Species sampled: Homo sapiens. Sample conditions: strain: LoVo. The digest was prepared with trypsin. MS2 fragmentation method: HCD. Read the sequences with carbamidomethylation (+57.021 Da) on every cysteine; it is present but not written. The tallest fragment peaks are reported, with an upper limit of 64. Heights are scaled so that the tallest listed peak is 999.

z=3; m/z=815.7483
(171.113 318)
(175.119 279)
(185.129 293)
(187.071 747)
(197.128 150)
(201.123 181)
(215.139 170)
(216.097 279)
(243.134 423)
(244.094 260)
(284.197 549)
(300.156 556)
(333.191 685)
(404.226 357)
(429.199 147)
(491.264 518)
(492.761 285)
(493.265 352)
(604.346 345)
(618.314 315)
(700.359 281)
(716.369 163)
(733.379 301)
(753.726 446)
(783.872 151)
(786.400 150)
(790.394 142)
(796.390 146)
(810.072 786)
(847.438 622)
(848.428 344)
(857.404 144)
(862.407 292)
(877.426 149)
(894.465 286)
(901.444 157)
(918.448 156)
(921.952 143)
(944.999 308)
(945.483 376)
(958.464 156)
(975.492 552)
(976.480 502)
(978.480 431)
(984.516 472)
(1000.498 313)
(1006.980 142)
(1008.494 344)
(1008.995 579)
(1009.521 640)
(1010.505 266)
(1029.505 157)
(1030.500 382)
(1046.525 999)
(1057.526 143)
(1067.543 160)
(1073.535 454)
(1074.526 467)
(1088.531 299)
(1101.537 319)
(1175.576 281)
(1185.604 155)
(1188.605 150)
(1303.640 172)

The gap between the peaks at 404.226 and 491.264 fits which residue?
A difference of 87.038 is observed; it matches serine (S), residue mass 87.032.

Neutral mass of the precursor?
In daltons, 2444.223, from (m/z − 1.00728) × 3.

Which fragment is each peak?
333.191: y2
404.226: y3
491.264: y4
604.346: y5
733.379: y6
847.438: y7
975.492: y8
1046.525: y9
1303.640: y11
894.465: y15^2
944.999: y16^2
1073.535: y18^2
753.726: y19^3
187.071: b2
300.156: b3
429.199: b4
786.400: b7
901.444: b8
1029.505: b9
700.359: b12^2
716.369: y6-NH3
958.464: y8-NH3
1000.498: y17-NH3^2
1185.604: y20-H2O^2
848.428: b15-NH3^2
810.072: precursor-NH3^3
201.123: internal LS
215.139: internal EL-CO
216.097: internal NE-CO
243.134: internal EL
244.094: internal NE

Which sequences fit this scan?
- GELEQTKDKLEQAQNELSAWK - 0.99